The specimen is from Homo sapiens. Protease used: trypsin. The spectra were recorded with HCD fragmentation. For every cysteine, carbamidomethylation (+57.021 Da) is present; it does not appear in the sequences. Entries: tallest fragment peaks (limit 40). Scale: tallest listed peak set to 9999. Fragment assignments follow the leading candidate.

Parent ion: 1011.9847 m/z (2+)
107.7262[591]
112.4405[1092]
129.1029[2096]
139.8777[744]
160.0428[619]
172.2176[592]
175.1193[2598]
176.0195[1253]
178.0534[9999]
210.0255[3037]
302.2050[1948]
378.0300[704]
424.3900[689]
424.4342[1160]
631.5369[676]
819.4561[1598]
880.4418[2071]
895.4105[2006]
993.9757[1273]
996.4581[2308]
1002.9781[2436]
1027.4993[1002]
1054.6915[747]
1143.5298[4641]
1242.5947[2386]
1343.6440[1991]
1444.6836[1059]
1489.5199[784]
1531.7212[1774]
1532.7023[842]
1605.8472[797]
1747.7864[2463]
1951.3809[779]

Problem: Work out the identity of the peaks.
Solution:
y1 +R	175.1193
y7	895.4105
y8 +T	996.4581
y9 +F	1143.5298
y10 +V	1242.5947
y11 +T	1343.6440
y12 +T	1444.6836
y13 +S	1531.7212
y15 +SE	1747.7864
b8	880.4418
prec-H2O^2	1002.9781

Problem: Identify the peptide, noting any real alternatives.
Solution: KFSESTTVFTGQCFIDR (0.99)

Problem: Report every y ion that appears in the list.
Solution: y1, y7, y8, y9, y10, y11, y12, y13 and y15.

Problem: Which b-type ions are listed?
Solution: b8.